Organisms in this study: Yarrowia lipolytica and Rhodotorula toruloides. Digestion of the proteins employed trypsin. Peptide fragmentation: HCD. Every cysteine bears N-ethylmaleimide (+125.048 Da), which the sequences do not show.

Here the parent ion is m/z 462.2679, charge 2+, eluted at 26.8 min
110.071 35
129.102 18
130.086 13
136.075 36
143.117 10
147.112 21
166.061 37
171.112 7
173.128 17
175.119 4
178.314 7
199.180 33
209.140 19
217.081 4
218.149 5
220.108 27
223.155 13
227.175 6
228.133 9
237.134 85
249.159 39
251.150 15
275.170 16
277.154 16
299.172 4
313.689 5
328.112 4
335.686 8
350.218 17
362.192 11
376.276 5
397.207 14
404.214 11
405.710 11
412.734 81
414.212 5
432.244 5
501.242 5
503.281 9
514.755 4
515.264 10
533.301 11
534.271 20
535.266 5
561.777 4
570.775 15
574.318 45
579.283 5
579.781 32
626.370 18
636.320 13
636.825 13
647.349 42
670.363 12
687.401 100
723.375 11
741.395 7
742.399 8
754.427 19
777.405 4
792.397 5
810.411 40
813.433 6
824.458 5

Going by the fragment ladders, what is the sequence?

Charge 2+ and m/z 462.2679 put the neutral mass of the precursor at 922.521 Da.

Reading from the C-terminal end, the y series starts at water plus a proton (19.018):
y1 147.112: +128.094 = K
y2 218.149: +71.037 = A
y3 275.170: +57.021 = G
y4 404.214: +129.044 = E
y5 503.281: +99.067 = V
y6 574.318: +71.037 = A
y7 687.401: +113.083 = L/I
y8 824.458: +137.057 = H
From the last y ion to the intact peptide (MH+): 99.07 = V

b-ion ladder, read starting at the N-terminus, from a single proton (1.007):
b2 237.134: +236.127 = a gap (could be H + V, in either order)
b3 350.218: +113.084 = L/I

The peptide comes out as VHIAVEGAK, calculated mass 922.524 Da. The ladders do not distinguish L from I.

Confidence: 0.99
Assignments: H immonium = 110.071 | y1-H2O = 129.102 | y1-NH3 = 130.086 | int(AV-CO) = 143.117 | y1 = 147.112 | int(AV) = 171.112 | a2 = 209.140 | y2 = 218.149 | int(HI-CO) = 223.155 | b2 = 237.134 | int(HI) = 251.150 | y3 = 275.170 | b3 = 350.218 | y4 = 404.214 | y8(2+) = 412.734 | y5 = 503.281 | y6 = 574.318 | y7 = 687.401 | y8 = 824.458